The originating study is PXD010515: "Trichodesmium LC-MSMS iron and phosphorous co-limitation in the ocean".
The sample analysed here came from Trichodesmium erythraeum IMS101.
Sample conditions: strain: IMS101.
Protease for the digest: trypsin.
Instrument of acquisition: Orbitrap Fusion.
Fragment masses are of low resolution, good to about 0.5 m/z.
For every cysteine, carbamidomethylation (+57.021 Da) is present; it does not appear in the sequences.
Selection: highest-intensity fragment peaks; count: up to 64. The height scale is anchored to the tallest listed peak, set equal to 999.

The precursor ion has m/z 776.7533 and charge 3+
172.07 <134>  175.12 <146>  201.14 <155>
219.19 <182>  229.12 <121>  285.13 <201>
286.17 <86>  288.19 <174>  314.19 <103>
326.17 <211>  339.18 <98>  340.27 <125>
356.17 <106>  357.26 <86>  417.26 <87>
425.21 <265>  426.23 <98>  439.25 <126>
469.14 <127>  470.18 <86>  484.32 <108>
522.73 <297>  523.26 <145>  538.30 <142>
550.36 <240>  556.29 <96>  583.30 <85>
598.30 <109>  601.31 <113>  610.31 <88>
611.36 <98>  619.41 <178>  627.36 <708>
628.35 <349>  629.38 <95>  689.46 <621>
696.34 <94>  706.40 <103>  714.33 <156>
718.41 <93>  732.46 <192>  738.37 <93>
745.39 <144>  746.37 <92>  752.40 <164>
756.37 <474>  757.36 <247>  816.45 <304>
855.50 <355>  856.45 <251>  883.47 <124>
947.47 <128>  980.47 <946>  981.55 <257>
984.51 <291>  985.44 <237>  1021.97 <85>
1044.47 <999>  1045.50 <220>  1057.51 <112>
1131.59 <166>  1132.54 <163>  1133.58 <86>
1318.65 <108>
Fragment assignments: 175.12 = y1 +R | 288.19 = y2 +L | 417.26 = y3 +E | 756.37 = y6 +EPL | 855.50 = y7 +V | 984.51 = y8 +E | 1131.59 = y9 +F | 172.07 = b2 +GN | 285.13 = b3 +L | 356.17 = b4 +A | 469.14 = b5 +L | 556.29 = b6 +S | 738.37 = y6-18 | 339.18 = b4-17 | 538.30 = b6-18 | 947.47 = b19-18^2 | 314.19 = y5^2 or b7^2 | 610.31 = b7-17 or y5-17 | 627.36 = y5 or b7 | 757.36 = y6 13C | 856.45 = y7 13C
Candidate peptides:
  GNLALSATLGLDAFEVEPLELR | 0.99
Molecular formula: C104H170N26O34; Error: +0.3 ppm; Intensity explained: 33%; Bond coverage: 12 of 21; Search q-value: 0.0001; Protein: Phycobilisome linker polypeptide (Tery_0985, Q117F9); Neutral mass: 2327.238 Da